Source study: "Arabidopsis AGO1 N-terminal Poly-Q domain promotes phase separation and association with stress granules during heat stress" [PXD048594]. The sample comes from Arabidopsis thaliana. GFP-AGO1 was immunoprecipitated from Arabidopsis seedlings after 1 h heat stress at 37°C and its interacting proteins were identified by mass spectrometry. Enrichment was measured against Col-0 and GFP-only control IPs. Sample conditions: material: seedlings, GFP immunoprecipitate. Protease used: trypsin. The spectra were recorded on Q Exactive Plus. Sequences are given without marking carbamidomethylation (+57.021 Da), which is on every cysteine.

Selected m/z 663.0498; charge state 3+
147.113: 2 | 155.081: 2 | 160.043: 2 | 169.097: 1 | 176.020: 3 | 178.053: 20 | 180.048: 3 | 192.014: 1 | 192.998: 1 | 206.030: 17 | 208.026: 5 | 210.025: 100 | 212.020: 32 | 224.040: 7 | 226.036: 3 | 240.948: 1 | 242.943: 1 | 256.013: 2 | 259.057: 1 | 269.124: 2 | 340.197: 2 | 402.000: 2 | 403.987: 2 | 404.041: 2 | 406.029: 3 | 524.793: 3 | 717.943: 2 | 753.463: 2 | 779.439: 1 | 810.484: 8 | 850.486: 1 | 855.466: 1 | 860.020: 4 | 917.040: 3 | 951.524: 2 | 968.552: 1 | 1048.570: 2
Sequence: GPNVNAAVRPLPALKENVK, probability 90%
Calculated monoisotopic mass: 1986.1374 Da
Mass error: -5.0 ppm
Explained intensity: 10%
Cleavages seen: 6 of 18
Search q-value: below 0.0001
Stretches of unproven order: G1-P2, A7-V18
Fragment assignments: y1 147.113 | b2 155.081 | b3 269.124 | y13++ 717.943 | y14++ 753.463 | y15++ 810.484 | y16++ 860.020 | y17++ 917.040